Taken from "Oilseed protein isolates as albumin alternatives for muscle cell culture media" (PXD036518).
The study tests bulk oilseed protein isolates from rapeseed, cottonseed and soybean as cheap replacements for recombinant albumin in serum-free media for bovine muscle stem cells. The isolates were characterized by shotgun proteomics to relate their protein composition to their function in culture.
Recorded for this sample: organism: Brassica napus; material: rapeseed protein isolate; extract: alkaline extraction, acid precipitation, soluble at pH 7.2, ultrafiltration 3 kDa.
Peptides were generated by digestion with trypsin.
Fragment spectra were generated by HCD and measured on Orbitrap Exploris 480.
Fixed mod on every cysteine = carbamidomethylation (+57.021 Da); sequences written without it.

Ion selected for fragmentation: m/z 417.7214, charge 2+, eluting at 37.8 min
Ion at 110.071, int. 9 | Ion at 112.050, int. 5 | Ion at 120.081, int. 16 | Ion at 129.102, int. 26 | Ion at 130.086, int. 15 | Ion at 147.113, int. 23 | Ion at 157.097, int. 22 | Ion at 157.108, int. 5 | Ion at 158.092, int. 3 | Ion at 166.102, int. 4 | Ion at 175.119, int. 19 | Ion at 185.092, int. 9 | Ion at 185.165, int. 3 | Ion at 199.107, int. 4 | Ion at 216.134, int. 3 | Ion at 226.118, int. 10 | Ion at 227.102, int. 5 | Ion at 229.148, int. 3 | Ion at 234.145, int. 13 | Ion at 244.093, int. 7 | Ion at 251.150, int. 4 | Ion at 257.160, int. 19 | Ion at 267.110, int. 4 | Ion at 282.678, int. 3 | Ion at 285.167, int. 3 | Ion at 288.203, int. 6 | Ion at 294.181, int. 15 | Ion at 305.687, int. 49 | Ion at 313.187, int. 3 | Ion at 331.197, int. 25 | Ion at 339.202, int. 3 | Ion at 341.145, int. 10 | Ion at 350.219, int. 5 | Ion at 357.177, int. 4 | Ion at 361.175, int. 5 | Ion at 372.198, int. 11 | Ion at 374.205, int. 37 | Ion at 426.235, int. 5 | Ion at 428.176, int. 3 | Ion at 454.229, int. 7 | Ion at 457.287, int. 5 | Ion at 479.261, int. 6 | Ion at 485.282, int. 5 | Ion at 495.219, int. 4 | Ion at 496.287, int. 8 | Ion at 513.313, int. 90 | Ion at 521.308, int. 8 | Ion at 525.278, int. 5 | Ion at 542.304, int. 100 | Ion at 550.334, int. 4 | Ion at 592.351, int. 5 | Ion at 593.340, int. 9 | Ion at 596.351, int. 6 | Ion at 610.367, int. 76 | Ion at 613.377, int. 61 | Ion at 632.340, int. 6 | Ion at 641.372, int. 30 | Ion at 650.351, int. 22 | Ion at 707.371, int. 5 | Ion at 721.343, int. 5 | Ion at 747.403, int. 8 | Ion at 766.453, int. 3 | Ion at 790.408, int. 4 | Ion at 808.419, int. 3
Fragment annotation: 120.08 -> immonium F, 129.10 -> y1-18, 130.09 -> y1-17, 147.11 -> y1, 157.10 -> a2, 185.09 -> b2, 294.18 -> y2, 341.15 -> PEN internal, 357.18 -> ENI internal, 374.21 -> y6(2+), 428.18 -> b4, 454.23 -> PENI internal, 521.31 -> y4, 632.34 -> y5-18, 650.35 -> y5, 747.40 -> y6
Leading candidate: SPENIFK (confidence 99%)
Modifications: none
Chemical formula: C38H59N9O12
Mass error: -0.1 ppm
Intensity explained: 25%
Cleavages seen: 6 of 6
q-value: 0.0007